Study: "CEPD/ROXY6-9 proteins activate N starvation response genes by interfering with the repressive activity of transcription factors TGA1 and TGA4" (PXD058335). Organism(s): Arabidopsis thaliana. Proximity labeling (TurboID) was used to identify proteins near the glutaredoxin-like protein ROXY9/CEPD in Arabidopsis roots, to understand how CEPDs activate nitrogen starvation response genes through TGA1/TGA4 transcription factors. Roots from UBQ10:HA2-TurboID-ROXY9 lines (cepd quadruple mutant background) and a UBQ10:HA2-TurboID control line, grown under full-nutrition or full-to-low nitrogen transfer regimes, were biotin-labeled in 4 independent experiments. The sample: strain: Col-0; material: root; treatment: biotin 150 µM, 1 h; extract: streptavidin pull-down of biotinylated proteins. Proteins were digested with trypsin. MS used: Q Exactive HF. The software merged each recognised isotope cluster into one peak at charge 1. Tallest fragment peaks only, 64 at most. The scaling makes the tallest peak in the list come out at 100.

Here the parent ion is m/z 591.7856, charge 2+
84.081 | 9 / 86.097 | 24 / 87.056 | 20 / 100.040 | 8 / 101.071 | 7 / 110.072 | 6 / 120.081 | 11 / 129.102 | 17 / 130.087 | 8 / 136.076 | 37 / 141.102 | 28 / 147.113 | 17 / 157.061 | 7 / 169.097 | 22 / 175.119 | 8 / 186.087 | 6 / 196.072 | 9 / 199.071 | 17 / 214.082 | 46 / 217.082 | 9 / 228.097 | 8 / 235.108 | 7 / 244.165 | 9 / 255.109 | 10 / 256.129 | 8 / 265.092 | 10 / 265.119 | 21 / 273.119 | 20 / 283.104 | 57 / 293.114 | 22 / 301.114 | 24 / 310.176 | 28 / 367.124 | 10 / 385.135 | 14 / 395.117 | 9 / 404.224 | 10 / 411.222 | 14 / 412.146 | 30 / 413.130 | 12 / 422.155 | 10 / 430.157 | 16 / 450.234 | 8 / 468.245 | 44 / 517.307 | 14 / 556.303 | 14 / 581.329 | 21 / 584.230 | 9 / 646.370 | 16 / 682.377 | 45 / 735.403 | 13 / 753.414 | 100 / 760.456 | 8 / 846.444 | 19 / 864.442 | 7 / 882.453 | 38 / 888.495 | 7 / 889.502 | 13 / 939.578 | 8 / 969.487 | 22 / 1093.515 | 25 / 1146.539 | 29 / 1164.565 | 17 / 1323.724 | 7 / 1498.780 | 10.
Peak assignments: 147.113 is y1 +K, 310.176 is y2 +Y, 411.222 is y3 +T, 468.245 is y4 +G, 581.329 is y5 +L, 682.377 is y6 +T, 753.414 is y7 +A, 882.453 is y8 +E, 969.487 is y9 +S, 100.040 is b1 +(fo)-A, 214.082 is b2 +N, 301.114 is b3 +S, 430.157 is b4 +E, 129.102 is y1-18, 130.087 is y1-17, 450.234 is y4-18, 735.403 is y7-18, 864.442 is y8-18, 196.072 is b2-18, 283.104 is b3-18, 412.146 is b4-18, 413.130 is b4-17, 584.230 is b6-18, 186.087 is a2, 273.119 is a3, 199.071 is int. SE-18, 217.082 is int. SE, 265.119 is int. TY, 84.081 is imm(K-17), 86.097 is imm(L/I), 87.056 is imm(N), 136.076 is imm(Y)
Proposed peptide: (fo)-ANSEATLGTYK, 90%
PTMs: formylation on the N-terminus; Chemical formula: C50H79N13O20; Mass error: +0.2 ppm; Intensity explained: 65%; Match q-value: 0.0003; Measured neutral mass: 1181.557 Da; Order not fixed by the main ion series: none